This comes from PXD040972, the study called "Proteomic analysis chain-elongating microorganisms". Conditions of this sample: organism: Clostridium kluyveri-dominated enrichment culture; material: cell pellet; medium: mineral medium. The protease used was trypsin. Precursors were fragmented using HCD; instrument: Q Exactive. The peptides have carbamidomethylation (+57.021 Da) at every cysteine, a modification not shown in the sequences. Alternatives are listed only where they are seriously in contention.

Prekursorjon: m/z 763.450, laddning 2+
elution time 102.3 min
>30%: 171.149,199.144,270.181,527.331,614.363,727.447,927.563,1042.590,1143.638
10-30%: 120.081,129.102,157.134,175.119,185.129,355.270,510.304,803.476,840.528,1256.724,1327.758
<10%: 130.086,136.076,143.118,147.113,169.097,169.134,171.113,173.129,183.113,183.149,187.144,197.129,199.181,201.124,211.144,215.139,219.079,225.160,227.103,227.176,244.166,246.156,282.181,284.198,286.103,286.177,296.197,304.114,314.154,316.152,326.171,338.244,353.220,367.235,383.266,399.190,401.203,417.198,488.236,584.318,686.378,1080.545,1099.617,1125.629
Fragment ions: internal VA-CO at 143.118 | internal AI-CO at 157.134 | internal VA at 171.113 | a2+ at 171.149 | internal SL-CO at 173.129 | y1+ at 175.119 | internal SL-H2O at 183.113 | internal PL-CO at 183.149 | internal AI at 185.129 | internal IT-CO at 187.144 | internal IT-H2O at 197.129 | b2+ at 199.144 | internal LL-CO at 199.181 | internal SL at 201.124 | internal PL at 211.144 | internal IT at 215.139 | internal LL at 227.176 | y2+ at 246.156 | b3+ at 270.181 | internal PLA at 282.181 | internal VAI at 284.198 | internal TDS-H2O at 286.103 | internal AIT at 286.177 | internal TDS at 304.114 | internal DSL at 316.152 | internal PLAA at 353.220 | a4+ at 355.270 | b4+ at 383.266 | internal AITD at 401.203 | internal ITDS at 417.198 | y5-NH3+ at 510.304 | y5+ at 527.331 | y6+ at 614.363 | b7+ at 686.378 | y7+ at 727.447 | y8+ at 840.528 | y9+ at 927.563 | y10+ at 1042.590 | y11-H2O+ at 1125.629 | y11+ at 1143.638 | y12+ at 1256.724 | y13+ at 1327.758
Candidates:
1. VVAITDSLLSPLAAR, almost certain, 99%
Modified residues: none; Chemical formula: C68H120N18O21; Theoretical neutral mass: 1524.8875 Da; Explained intensity: 86%; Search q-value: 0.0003; Residues the ladder does not order: P11-A13